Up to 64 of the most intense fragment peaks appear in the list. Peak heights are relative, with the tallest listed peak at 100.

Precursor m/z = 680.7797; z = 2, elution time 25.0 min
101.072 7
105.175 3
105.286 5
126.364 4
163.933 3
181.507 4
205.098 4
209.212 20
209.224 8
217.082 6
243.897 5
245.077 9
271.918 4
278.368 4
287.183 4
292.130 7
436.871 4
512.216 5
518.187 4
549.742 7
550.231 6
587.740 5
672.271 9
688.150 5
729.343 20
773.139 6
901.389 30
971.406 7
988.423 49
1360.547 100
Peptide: DEQSGDGSRHSW
Probability: 99%
Competing matches: none found
Modified residues: none
Chemical formula: C54H77N19O23
Calculated mass: 1359.5440 Da
Precursor mass error: +0.6 ppm
Share of listed intensity explained: 73%
Bonds covered: 6 of 11
Protein: Filaggrin (FLG, P20930)
Protein's organism: Homo sapiens
Precursor neutral mass: 1359.545 Da
Annotated peaks:
101.072 7 immonium Q
105.175 3 none
105.286 5 none
126.364 4 none
163.933 3 none
181.507 4 none
205.098 4 y1
209.212 20 none
209.224 8 none
217.082 6 a2
243.897 5 none
245.077 9 b2
271.918 4 none
278.368 4 none
287.183 4 none
292.130 7 y2
436.871 4 none
512.216 5 none
518.187 4 none
549.742 7 y10-H2O++
550.231 6 y10-NH3++
587.740 5 none
672.271 9 precursor-NH3++
688.150 5 none
729.343 20 y6
773.139 6 none
901.389 30 y8
971.406 7 y9-NH3
988.423 49 y9
1360.547 100 precursor

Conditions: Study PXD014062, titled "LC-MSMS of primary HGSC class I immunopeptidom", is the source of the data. The sample was prepared from Homo sapiens. The sample: material: ovarian tumor tissue; clinical group: high-grade serous ovarian carcinoma; extract: MHC class I immunoprecipitated peptides (W6/32). Digestion: none; peptides measured without protease treatment. The spectra were recorded on Q Exactive HF.